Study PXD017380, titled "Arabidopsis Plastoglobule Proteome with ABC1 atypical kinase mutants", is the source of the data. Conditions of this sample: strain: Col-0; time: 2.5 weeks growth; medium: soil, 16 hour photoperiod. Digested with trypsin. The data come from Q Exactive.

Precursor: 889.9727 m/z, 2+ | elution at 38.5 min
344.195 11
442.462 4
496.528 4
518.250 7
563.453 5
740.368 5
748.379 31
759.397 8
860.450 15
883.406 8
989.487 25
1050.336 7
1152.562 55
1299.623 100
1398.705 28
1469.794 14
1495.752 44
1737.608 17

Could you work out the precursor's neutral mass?
In daltons, 1777.931, from (m/z − 1.00728) × 2.

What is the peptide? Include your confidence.
- IGIPVFYETQIDNAAK (0.99)

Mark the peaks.
518.250 [y(5)], 748.379 [y(13)^2+], 759.397 [y(7)], 860.450 [y(8)], 989.487 [y(9)], 1152.562 [y(10)], 1299.623 [y(11)], 1398.705 [y(12)], 1495.752 [y(13)]

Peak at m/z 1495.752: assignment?
m/z 1495.752 is identified as y(13), representing the last 13 residues (PVFYETQIDNAAK), charge 1+.

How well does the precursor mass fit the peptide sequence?
A theoretical m/z of 889.9698 puts the error at +3.3 ppm.